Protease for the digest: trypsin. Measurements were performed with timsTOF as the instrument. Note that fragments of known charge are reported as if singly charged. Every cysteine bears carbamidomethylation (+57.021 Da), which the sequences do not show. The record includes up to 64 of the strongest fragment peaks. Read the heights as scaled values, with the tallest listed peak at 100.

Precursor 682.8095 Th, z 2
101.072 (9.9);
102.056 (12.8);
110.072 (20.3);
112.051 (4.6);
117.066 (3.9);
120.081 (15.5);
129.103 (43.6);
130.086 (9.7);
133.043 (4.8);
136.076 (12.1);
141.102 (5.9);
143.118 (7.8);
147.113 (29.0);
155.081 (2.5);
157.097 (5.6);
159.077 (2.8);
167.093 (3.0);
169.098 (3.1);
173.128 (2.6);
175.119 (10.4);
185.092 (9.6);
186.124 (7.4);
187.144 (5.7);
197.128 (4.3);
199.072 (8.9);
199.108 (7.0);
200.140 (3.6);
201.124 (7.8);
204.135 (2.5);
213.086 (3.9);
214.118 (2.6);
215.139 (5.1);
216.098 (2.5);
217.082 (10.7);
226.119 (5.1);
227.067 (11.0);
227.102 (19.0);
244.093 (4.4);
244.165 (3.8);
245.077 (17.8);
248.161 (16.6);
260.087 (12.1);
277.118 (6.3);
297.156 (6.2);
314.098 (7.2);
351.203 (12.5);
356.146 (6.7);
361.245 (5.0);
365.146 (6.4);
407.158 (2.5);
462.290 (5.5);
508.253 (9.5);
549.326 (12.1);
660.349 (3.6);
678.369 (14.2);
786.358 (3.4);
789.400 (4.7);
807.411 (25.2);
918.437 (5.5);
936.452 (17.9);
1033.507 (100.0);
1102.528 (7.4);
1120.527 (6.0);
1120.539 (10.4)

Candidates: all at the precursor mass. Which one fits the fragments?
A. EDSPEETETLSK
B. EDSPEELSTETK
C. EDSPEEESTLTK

C. Matches (b and y ions) = 7 for A, 8 for B and 11 for C.

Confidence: very high
Fragment assignments:
y1	147.113
y2	248.161
y3	361.245
y4	462.290
y5	549.326
y6	678.369
y7	807.411
y8	936.452
y9	1033.507
y10	1120.539
b2	245.077
y1-H2O	129.103
y1-NH3	130.086
y7-H2O	789.400
y8-H2O	918.437
y9-H2O++	508.253
y10-H2O	1102.528
b2-H2O	227.067
b3-H2O	314.098
a1	102.056
a2	217.082
internal-SP-CO	157.097
internal-SP	185.092
internal-TL-CO	187.144
internal-TL-H2O	197.128
internal-PE-CO	199.108
internal-TL	215.139
internal-PE	227.102
internal-PEE	356.146